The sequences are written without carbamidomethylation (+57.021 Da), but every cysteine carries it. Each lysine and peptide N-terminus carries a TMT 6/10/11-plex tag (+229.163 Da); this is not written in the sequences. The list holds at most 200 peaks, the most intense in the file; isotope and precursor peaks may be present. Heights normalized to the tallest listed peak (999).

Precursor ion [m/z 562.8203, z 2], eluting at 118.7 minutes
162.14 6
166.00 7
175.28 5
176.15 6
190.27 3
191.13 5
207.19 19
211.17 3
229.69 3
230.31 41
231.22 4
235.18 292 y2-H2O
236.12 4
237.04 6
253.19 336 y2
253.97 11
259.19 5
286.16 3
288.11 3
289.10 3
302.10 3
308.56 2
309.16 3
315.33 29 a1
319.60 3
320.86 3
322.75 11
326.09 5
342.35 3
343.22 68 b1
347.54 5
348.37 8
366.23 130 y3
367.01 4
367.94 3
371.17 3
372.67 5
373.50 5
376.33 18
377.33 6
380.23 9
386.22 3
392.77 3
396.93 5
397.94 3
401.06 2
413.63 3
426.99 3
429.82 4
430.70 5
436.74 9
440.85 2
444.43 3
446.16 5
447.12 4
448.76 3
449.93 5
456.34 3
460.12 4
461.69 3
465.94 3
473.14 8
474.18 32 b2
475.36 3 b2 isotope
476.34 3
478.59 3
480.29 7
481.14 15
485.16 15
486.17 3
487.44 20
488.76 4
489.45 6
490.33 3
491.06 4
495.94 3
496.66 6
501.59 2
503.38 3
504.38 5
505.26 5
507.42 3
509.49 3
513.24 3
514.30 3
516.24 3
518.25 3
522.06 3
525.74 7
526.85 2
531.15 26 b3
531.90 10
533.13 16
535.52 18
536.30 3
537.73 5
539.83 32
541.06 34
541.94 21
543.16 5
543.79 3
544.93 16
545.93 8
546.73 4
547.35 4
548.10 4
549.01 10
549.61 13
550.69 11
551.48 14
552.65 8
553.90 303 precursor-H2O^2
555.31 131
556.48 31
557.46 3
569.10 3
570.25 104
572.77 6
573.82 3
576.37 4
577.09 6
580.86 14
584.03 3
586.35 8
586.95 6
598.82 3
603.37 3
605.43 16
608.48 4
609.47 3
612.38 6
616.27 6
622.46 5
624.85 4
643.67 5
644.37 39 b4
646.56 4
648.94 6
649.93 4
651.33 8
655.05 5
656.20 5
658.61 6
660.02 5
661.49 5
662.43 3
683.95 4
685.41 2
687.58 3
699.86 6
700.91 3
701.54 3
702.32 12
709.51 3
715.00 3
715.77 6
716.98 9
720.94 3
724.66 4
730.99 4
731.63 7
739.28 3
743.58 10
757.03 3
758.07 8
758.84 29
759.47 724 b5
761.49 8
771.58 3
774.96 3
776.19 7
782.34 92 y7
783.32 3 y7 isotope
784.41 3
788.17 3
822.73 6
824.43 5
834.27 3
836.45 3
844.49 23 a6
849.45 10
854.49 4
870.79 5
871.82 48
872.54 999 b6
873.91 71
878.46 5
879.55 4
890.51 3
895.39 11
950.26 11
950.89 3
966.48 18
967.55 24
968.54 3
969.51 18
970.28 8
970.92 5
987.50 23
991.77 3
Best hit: IMGLDLPH
Assignment confidence: confident, 99%
Precursor mass error: -0.2 ppm
Share of listed intensity explained: 66%
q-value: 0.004
Protein match: Serine hydroxymethyltransferase (PAPYR_1430, M4QUY1)
Position in protein: 136-143
Organism: Paratrimastix pyriformis
Order not shown by the fragments: P7-H8

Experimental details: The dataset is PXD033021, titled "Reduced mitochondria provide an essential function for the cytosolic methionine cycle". This one is from Paratrimastix pyriformis. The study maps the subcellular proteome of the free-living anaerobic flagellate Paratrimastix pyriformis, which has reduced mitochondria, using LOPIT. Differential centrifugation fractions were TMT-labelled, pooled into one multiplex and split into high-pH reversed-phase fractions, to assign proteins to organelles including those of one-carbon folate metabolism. The sample: material: cells; tmt channels: differential centrifugation subcellular fractions (LOPIT). Proteins were subjected to digestion with trypsin. Which instrument and fragmentation? Orbitrap Fusion and CID. Fragments were measured at unit resolution, so match them within 0.5 m/z.